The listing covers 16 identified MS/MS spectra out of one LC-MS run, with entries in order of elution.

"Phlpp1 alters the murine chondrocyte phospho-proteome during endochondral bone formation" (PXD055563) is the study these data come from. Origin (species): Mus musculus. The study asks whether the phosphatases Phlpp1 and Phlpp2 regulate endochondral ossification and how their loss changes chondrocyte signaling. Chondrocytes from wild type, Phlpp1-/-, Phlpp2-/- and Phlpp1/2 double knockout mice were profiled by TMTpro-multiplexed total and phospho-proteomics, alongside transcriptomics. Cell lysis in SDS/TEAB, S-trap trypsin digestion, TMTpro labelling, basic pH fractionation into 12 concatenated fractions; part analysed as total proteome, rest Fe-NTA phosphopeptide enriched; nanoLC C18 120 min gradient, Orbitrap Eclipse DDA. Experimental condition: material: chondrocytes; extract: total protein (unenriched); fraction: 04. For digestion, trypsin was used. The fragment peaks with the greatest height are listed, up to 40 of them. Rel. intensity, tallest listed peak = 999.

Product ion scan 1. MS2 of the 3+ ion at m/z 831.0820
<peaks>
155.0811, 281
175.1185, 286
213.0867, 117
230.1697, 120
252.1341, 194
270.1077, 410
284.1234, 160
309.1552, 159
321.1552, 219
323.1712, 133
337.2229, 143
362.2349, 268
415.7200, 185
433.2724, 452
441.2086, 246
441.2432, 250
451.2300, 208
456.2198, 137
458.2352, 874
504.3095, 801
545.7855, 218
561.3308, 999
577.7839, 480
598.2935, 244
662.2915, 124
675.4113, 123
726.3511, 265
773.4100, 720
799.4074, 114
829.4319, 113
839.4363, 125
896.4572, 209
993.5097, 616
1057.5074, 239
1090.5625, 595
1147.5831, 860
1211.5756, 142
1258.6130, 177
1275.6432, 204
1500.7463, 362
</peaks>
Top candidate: [TMTpro]-GAAGPDGPPGAQGPPGLQGM[Oxidation]PGER
Conf.: 0.90
Peak identities: 175.1185 [y1+] | 458.2352 [y4+] | 662.2915 [y6+] | 1057.5074 [y10+] | 577.7839 [y11++] | 1211.5756 [y12+] | 362.2349 [b1+] | 433.2724 [b2+] | 504.3095 [b3+] | 561.3308 [b4+] | 773.4100 [b6+] | 441.2086 [y4-NH3+] | 598.2935 [y6-CH4SO+] | 726.3511 [y7-CH4SO+] | 839.4363 [y8-CH4SO+] | 896.4572 [y9-CH4SO+] | 993.5097 [y10-CH4SO+] | 1090.5625 [y11-CH4SO+] | 545.7855 [y11-CH4SO++] | 1147.5831 [y12-CH4SO+] | 1275.6432 [y13-CH4SO+] | 1500.7463 [y16-CH4SO+] | 155.0811 [internal GP] | 213.0867 [internal PD] | 252.1341 [internal GPP] | 270.1077 [internal GPD] | 284.1234 [internal PGE] | 309.1552 [internal GPPG] | 323.1712 [internal PPGA] | 451.2300 [internal PPGAQ]

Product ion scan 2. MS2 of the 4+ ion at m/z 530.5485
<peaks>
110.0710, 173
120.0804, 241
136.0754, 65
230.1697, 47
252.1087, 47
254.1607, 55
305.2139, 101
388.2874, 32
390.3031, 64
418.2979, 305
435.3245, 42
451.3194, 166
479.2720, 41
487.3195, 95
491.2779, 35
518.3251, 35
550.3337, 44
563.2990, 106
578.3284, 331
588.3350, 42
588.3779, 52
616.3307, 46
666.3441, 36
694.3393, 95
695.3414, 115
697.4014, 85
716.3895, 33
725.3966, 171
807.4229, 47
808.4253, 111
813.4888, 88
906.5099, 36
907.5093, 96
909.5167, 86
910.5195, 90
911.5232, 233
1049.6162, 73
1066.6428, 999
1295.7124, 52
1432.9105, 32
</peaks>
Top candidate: [TMTpro]-IC[Carbamidomethyl]FVNDPRPQHK[TMTpro]
Conf.: 0.99
Peak identities: 451.3194 [y1+] | 588.3779 [y2+] | 813.4888 [y4+] | 1066.6428 [y6+] | 1295.7124 [y8+] | 418.2979 [b1+] | 578.3284 [b2+] | 725.3966 [b3+] | 1049.6162 [y6-NH3+] | 390.3031 [a1+] | 550.3337 [a2+] | 697.4014 [a3+] | 254.1607 [internal PR] | 479.2720 [internal PRPQ] | 616.3307 [internal PRPQH] | 110.0710 [Imm-H] | 120.0804 [Imm-F] | 305.2139 [whole tag]

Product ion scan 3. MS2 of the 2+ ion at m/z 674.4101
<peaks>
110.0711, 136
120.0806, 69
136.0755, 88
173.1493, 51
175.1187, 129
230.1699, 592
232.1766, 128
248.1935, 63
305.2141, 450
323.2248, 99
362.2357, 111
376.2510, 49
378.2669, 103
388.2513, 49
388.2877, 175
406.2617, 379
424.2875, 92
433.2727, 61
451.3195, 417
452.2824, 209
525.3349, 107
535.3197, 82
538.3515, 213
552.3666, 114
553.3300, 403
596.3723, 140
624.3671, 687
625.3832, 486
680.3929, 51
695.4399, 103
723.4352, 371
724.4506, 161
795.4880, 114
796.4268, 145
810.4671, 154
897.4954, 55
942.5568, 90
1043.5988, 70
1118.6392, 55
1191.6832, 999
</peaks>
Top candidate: [TMTpro]-TFAVSSK[TMTpro]
Conf.: 0.99
Peak identities: 451.3195 [y1+] | 538.3515 [y2+] | 625.3832 [y3+] | 724.4506 [y4+] | 795.4880 [y5+] | 942.5568 [y6+] | 406.2617 [b1+] | 553.3300 [b2+] | 624.3671 [b3+] | 723.4352 [b4+] | 810.4671 [b5+] | 897.4954 [b6+] | 535.3197 [b2-H2O+] | 378.2669 [a1+] | 525.3349 [a2+] | 596.3723 [a3+] | 695.4399 [a4+] | 120.0806 [Imm-F] | 305.2141 [whole tag]

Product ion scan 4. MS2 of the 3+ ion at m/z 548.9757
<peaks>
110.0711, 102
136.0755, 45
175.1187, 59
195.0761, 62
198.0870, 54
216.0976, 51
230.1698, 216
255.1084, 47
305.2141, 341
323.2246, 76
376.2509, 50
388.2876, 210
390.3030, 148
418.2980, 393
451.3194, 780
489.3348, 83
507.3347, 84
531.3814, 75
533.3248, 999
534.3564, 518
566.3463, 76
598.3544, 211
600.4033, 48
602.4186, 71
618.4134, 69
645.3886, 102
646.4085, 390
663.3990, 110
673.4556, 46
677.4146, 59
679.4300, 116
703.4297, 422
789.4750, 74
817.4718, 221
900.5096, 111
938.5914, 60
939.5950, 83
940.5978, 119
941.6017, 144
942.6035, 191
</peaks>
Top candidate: [TMTpro]-LDIGNTEM[Oxidation]K[TMTpro]
Conf.: 0.99
Peak identities: 451.3194 [y1+] | 598.3544 [y2+] | 418.2980 [b1+] | 533.3248 [b2+] | 646.4085 [b3+] | 703.4297 [b4+] | 817.4718 [b5+] | 534.3564 [y2-CH4SO+] | 663.3990 [y3-CH4SO+] | 900.5096 [b6-H2O+] | 390.3030 [a1+] | 618.4134 [a3+] | 789.4750 [a5+] | 198.0870 [internal NT-H2O] | 216.0976 [internal NT] | 305.2141 [whole tag]

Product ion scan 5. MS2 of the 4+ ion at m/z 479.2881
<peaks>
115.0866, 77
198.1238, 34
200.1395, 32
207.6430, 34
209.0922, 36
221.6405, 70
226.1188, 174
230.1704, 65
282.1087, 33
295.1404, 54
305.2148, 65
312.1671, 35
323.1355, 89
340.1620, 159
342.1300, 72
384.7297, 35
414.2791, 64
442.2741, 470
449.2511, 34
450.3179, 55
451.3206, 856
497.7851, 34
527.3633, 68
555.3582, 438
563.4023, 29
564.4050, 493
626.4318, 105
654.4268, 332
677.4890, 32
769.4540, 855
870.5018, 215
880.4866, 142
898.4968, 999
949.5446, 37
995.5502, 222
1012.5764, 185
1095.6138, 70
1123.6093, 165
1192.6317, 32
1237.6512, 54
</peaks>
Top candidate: [TMTpro]-HLVDEPQNLIK[TMTpro]
Conf.: 0.99
Peak identities: 451.3206 [y1+] | 564.4050 [y2+] | 677.4890 [y3+] | 442.2741 [b1+] | 221.6405 [b1++] | 555.3582 [b2+] | 654.4268 [b3+] | 769.4540 [b4+] | 898.4968 [b5+] | 995.5502 [b6+] | 1123.6093 [b7+] | 1237.6512 [b8+] | 880.4866 [b5-H2O+] | 414.2791 [a1+] | 527.3633 [a2+] | 626.4318 [a3+] | 870.5018 [a5+] | 1095.6138 [a7+] | 198.1238 [internal PQ-CO] | 226.1188 [internal PQ] | 340.1620 [internal PQN] | 342.1300 [internal DEP] | 305.2148 [whole tag]

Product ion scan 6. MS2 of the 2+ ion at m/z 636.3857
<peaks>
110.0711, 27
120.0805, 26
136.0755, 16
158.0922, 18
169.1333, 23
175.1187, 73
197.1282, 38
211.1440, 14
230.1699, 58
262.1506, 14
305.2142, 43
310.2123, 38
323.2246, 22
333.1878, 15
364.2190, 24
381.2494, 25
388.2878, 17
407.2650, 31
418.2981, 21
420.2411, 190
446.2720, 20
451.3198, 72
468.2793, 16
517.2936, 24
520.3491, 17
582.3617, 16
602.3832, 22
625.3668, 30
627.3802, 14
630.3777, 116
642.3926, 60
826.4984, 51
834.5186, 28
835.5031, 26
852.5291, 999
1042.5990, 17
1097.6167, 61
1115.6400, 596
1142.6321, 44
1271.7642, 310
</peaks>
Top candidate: [TMTpro]-DPLPVIASR
Conf.: 0.99
Peak identities: 175.1187 [y1+] | 262.1506 [y2+] | 333.1878 [y3+] | 446.2720 [y4+] | 642.3926 [y6+] | 852.5291 [y8+] | 420.2411 [b1+] | 517.2936 [b2+] | 630.3777 [b3+] | 826.4984 [b5+] | 158.0922 [y1-NH3+] | 625.3668 [y6-NH3+] | 834.5186 [y8-H2O+] | 835.5031 [y8-NH3+] | 602.3832 [a3+] | 627.3802 [parent-H2O++] | 1271.7642 [parent+] | 169.1333 [internal PV-CO] | 197.1282 [internal PV] | 211.1440 [internal PL] | 310.2123 [internal LPV] | 381.2494 [internal PVIA] | 407.2650 [internal PLPV] | 468.2793 [internal PVIAS] | 520.3491 [internal PLPVI] | 305.2142 [whole tag]

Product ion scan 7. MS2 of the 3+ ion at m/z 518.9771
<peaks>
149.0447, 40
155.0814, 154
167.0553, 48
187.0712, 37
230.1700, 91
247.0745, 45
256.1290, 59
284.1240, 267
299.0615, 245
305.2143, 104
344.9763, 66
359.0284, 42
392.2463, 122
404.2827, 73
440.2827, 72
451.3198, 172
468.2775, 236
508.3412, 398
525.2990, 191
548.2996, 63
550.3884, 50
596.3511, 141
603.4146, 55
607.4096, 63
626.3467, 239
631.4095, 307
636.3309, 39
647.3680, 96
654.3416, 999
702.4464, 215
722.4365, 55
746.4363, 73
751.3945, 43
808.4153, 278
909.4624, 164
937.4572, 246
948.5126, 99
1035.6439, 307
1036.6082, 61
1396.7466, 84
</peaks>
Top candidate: [TMTpro]-VNLAMDVGK[TMTpro]
Conf.: 0.99
Peak identities: 451.3198 [y1+] | 508.3412 [y2+] | 607.4096 [y3+] | 722.4365 [y4+] | 404.2827 [b1+] | 631.4095 [b3+] | 702.4464 [b4+] | 948.5126 [b6+] | 603.4146 [a3+] | 305.2143 [whole tag]

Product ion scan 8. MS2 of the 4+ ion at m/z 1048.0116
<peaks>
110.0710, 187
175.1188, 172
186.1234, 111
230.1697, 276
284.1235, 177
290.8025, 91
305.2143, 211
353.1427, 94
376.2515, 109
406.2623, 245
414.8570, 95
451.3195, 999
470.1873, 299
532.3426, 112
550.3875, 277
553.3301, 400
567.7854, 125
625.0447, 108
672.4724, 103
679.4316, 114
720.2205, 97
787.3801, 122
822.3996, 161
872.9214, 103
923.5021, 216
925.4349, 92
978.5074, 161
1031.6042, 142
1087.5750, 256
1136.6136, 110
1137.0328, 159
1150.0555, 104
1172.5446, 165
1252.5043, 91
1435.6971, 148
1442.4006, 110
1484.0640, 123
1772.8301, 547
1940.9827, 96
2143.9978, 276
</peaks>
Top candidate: [TMTpro]-TFPPEEEAETHAELEEQAPEGADIQNVEDEVK[TMTpro]
Conf.: 0.90
Peak identities: 451.3195 [y1+] | 550.3875 [y2+] | 679.4316 [y3+] | 923.5021 [y5+] | 1136.6136 [y7+] | 406.2623 [b1+] | 553.3301 [b2+] | 1435.6971 [b10+] | 822.3996 [b12++] | 1772.8301 [b13+] | 2143.9978 [b16+] | 284.1235 [internal PEG] | 470.1873 [internal PEGAD] | 110.0710 [Imm-H] | 305.2143 [whole tag]

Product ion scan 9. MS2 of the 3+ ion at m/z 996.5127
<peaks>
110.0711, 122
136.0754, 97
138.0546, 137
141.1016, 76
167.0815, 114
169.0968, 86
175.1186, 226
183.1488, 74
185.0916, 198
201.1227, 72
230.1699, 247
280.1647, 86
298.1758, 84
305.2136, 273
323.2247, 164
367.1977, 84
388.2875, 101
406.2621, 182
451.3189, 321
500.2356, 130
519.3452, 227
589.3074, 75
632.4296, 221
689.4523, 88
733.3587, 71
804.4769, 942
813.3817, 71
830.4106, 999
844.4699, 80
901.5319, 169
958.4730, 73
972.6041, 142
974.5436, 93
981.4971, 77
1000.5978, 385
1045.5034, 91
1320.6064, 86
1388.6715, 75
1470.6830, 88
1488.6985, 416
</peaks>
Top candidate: [TMTpro]-TLLGDPVPSLSDPASTSSQPGSQSQAR
Conf.: 0.99
Peak identities: 175.1186 [y1+] | 589.3074 [y5+] | 733.3587 [y7+] | 830.4106 [y8+] | 958.4730 [y9+] | 1045.5034 [y10+] | 1320.6064 [y13+] | 1488.6985 [y15+] | 406.2621 [b1+] | 519.3452 [b2+] | 632.4296 [b3+] | 689.4523 [b4+] | 804.4769 [b5+] | 901.5319 [b6+] | 1000.5978 [b7+] | 813.3817 [y8-NH3+] | 1470.6830 [y15-H2O+] | 972.6041 [a7+] | 141.1016 [internal PA-CO] | 167.0815 [internal PS-H2O] | 169.0968 [internal PA] | 185.0916 [internal PS] | 201.1227 [internal SL] | 280.1647 [internal PSL-H2O] | 298.1758 [internal PSL] | 500.2356 [internal PSLSD] | 305.2136 [whole tag]

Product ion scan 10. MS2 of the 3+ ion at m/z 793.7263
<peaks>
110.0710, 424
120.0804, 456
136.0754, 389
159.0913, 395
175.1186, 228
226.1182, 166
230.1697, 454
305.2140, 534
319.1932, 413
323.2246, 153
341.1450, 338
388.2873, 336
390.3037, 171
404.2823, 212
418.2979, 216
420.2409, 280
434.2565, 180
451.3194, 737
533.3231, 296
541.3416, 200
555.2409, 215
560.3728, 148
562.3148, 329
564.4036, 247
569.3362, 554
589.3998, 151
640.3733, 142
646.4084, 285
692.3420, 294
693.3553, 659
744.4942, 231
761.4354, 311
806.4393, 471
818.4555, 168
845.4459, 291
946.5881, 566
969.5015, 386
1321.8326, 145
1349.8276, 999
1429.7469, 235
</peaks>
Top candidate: [TMTpro]-EQMIYWTDVTTQGSM[Oxidation]IR
Conf.: 0.90
Peak identities: 175.1186 [y1+] | 434.2565 [b1+] | 562.3148 [b2+] | 693.3553 [b3+] | 806.4393 [b4+] | 969.5015 [b5+] | 845.4459 [y8-CH4SO+] | 136.0754 [Imm-Y] | 159.0913 [Imm-W] | 305.2140 [whole tag]

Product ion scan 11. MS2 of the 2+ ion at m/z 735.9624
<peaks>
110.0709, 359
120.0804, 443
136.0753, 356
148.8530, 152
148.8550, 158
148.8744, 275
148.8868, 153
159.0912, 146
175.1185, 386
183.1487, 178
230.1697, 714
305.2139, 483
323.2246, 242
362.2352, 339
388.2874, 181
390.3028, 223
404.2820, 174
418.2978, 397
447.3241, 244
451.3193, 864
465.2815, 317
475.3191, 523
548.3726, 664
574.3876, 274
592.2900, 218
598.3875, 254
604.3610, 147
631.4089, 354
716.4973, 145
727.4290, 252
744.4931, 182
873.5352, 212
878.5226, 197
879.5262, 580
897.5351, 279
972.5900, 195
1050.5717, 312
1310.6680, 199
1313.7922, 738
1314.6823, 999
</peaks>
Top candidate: [TMTpro]-GLVGIEFK[TMTpro]
Conf.: 0.99
Peak identities: 451.3193 [y1+] | 598.3875 [y2+] | 727.4290 [y3+] | 897.5351 [y5+] | 362.2352 [b1+] | 475.3191 [b2+] | 574.3876 [b3+] | 631.4089 [b4+] | 744.4931 [b5+] | 873.5352 [b6+] | 879.5262 [y5-H2O+] | 447.3241 [a2+] | 716.4973 [a5+] | 120.0804 [Imm-F] | 305.2139 [whole tag]

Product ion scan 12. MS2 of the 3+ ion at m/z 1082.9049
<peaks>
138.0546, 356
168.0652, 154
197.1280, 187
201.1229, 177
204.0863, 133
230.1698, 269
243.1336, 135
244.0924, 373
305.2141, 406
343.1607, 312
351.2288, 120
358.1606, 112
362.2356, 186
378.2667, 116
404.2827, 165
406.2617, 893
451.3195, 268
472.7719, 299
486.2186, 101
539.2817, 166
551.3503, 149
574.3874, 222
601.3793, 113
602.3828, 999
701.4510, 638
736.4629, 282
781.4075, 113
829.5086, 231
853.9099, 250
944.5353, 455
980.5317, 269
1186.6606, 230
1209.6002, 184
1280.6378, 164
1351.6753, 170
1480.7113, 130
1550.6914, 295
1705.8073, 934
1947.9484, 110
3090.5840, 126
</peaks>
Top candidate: [TMTpro]-TPVVQDLELGALPEEAAGGDEDREK[TMTpro]
Conf.: 0.99
Peak identities: 451.3195 [y1+] | 736.4629 [y3+] | 980.5317 [y5+] | 1209.6002 [y8+] | 1280.6378 [y9+] | 1351.6753 [y10+] | 1480.7113 [y11+] | 853.9099 [y13++] | 1947.9484 [y16+] | 406.2617 [b1+] | 602.3828 [b3+] | 701.4510 [b4+] | 829.5086 [b5+] | 944.5353 [b6+] | 1186.6606 [b8+] | 539.2817 [y6-H2O++] | 378.2667 [a1+] | 574.3874 [a3+] | 197.1280 [internal PV] | 243.1336 [internal LE] | 244.0924 [internal QD] | 343.1607 [internal VQD] | 358.1606 [internal DLE] | 486.2186 [internal QDLE] | 305.2141 [whole tag]

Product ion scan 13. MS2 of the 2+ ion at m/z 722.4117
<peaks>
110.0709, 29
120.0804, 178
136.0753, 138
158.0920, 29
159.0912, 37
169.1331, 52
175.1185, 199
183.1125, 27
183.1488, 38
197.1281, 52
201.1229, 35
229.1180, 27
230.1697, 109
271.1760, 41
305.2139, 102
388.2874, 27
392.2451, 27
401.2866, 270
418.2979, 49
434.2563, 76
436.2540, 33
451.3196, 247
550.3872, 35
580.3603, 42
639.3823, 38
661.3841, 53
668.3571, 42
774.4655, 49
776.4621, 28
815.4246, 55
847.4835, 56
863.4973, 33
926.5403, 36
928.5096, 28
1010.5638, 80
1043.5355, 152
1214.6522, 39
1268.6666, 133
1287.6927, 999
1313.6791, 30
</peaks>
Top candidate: [TMTpro]-EFSFLDILR
Conf.: 0.99
Peak identities: 175.1185 [y1+] | 401.2866 [y3+] | 776.4621 [y6+] | 863.4973 [y7+] | 1010.5638 [y8+] | 434.2563 [b1+] | 668.3571 [b3+] | 815.4246 [b4+] | 928.5096 [b5+] | 1043.5355 [b6+] | 158.0920 [y1-NH3+] | 271.1760 [y2-NH3+] | 120.0804 [Imm-F] | 305.2139 [whole tag]

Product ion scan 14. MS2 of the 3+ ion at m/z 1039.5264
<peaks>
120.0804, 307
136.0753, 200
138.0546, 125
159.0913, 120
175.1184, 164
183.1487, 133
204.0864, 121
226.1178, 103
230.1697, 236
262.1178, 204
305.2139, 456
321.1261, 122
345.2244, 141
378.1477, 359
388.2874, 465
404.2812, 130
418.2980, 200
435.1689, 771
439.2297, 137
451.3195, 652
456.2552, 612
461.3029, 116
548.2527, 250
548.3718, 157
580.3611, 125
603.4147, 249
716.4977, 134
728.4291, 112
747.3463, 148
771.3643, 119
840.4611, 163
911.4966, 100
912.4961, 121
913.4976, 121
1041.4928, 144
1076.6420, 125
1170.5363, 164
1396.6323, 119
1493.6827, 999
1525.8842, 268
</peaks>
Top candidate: [Acetyl]-MFGGLSSWLGLK[TMTpro]PPEGAAAEGEEPPSR
Conf.: 0.90
Peak identities: 175.1184 [y1+] | 456.2552 [y4+] | 771.3643 [y7+] | 1170.5363 [y12+] | 1396.6323 [y14+] | 1493.6827 [y15+] | 747.3463 [y15++] | 321.1261 [b2+] | 378.1477 [b3+] | 435.1689 [b4+] | 548.2527 [b5+] | 439.2297 [y4-NH3+] | 262.1178 [internal FGG] | 603.4147 [internal GLK[TMTpro]] | 716.4977 [internal LGLK[TMTpro]] | 120.0804 [Imm-F] | 159.0913 [Imm-W] | 305.2139 [whole tag]

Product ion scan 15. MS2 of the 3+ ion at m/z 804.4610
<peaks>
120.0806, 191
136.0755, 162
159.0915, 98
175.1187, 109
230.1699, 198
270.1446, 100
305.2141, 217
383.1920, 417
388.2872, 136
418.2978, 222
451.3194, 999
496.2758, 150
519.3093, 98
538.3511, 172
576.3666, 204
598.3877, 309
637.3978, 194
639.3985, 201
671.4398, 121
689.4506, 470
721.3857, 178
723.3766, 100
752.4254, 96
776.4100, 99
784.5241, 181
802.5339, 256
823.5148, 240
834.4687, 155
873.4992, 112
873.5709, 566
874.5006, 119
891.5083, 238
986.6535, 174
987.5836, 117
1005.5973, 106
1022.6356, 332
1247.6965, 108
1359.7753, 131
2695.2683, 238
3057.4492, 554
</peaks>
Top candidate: [TMTpro]-ILGTLALIDQSETDWK[TMTpro]
Conf.: 0.99
Peak identities: 451.3194 [y1+] | 637.3978 [y2+] | 752.4254 [y3+] | 418.2978 [b1+] | 689.4506 [b4+] | 802.5339 [b5+] | 873.5709 [b6+] | 986.6535 [b7+] | 671.4398 [b4-H2O+] | 784.5241 [b5-H2O+] | 159.0915 [Imm-W] | 305.2141 [whole tag]

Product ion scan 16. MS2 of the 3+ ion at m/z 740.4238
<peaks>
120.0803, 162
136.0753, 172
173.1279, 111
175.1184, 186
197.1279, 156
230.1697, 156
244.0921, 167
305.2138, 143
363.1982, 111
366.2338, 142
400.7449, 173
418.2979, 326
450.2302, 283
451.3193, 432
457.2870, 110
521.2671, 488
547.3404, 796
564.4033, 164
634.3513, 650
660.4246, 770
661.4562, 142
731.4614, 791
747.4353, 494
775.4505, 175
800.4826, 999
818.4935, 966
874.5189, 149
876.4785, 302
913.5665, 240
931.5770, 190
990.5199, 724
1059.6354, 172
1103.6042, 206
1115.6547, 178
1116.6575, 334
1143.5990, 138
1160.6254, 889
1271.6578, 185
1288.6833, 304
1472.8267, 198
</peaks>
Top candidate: [TMTpro]-LELASLQGLNEILASSTR
Conf.: 0.99
Peak identities: 175.1184 [y1+] | 363.1982 [y3+] | 450.2302 [y4+] | 521.2671 [y5+] | 634.3513 [y6+] | 747.4353 [y7+] | 876.4785 [y8+] | 990.5199 [y9+] | 1103.6042 [y10+] | 1160.6254 [y11+] | 1288.6833 [y12+] | 418.2979 [b1+] | 547.3404 [b2+] | 660.4246 [b3+] | 731.4614 [b4+] | 818.4935 [b5+] | 931.5770 [b6+] | 1059.6354 [b7+] | 1116.6575 [b8+] | 1472.8267 [b11+] | 1143.5990 [y11-NH3+] | 1271.6578 [y12-NH3+] | 800.4826 [b5-H2O+] | 913.5665 [b6-H2O+] | 244.0921 [internal NE] | 305.2138 [whole tag]